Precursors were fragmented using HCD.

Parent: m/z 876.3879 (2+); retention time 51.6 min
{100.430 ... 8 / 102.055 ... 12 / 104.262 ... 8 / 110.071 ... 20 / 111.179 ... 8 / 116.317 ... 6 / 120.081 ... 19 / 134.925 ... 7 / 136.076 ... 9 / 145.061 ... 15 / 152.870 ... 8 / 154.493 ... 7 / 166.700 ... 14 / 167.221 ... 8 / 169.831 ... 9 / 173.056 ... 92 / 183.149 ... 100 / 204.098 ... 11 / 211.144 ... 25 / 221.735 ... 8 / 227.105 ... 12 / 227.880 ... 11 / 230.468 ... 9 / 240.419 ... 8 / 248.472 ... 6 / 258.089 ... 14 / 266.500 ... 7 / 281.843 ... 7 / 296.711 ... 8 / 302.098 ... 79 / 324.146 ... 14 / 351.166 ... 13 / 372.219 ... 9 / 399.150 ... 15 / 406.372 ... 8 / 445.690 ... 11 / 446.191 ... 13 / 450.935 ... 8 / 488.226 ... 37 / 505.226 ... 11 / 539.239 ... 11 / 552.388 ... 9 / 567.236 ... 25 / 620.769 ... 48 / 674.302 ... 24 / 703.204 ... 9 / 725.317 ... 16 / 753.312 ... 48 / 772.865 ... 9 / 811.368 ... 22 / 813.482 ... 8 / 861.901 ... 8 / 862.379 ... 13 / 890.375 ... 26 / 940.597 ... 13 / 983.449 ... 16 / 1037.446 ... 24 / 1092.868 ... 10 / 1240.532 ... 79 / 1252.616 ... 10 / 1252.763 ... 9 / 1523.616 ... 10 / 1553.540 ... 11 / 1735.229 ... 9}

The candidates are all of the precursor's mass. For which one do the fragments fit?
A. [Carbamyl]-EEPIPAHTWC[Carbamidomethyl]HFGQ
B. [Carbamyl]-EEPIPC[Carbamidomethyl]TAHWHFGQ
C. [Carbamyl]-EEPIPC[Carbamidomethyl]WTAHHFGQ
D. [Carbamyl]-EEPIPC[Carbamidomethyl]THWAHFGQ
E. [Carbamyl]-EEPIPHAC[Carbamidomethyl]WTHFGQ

Candidate B.

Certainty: high, 99%
Peak labels: 102.055 = immonium E | 110.071 = immonium H | 120.081 = immonium F | 145.061 = a1 | 173.056 = b1 | 183.149 = int. PI-CO | 204.098 = y2 | 211.144 = int. PI | 227.105 = int. EP | 258.089 = int. PC[Carbamidomethyl] | 302.098 = b2 | 324.146 = int. HW | 351.166 = y3 | 399.150 = b3 | 488.226 = y4 | 567.236 = int. PC[Carbamidomethyl]TAH | 620.769 = y10++ | 674.302 = y5 | 753.312 = int. PC[Carbamidomethyl]TAHW | 811.368 = y6 | 983.449 = y8 | 1240.532 = y10